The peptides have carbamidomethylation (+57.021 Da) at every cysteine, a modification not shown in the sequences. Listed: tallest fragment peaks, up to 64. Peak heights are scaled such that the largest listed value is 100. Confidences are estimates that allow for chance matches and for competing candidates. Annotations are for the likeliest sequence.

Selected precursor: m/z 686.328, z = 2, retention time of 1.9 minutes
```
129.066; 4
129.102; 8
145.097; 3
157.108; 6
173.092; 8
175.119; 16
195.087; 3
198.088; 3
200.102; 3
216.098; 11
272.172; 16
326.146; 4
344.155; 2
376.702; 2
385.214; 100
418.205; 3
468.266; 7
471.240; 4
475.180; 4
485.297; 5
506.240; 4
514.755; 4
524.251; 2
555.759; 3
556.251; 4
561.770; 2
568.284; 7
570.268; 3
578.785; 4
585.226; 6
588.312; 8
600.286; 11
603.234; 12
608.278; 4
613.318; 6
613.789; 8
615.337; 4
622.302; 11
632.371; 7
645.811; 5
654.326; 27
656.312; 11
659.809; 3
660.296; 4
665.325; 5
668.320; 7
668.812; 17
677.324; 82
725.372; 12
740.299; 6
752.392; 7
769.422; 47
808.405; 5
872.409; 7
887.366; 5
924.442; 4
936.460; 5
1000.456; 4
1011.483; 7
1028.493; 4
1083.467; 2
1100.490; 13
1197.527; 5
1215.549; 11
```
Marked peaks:
385.214 → y6++
677.324 → prec-H2O++
769.422 → y6
272.172 → y2
175.119 → y1
1100.490 → b11
603.234 → b7
216.098 → b3
622.302 → y11++
613.789 → y11-NH3++
1011.483 → y9-NH3
468.266 → y4-NH3
752.392 → y6-NH3
157.108 → y1-H2O
740.299 → b8
585.226 → b7-H2O
485.297 → y4
887.366 → b9
578.785 → y10++
924.442 → y8-NH3
129.066 → b2
506.240 → y9-NH3++
514.755 → y9++
615.337 → y5-NH3
326.146 → b4-H2O
471.240 → y8++
1028.493 → y9
198.088 → b3-H2O
570.268 → y10-NH3++
1083.467 → b11-NH3
344.155 → b4
376.702 → y6-NH3++
Best hit: GASQSGDHFGRPR
Confidence in the match: 99%
Other candidates: n/a
Formula: C56H86N22O19; Bonds covered: 9 of 12; Precursor neutral mass: 1370.641 Da

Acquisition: The proteins underwent trypsin digestion. Precursors were fragmented using HCD.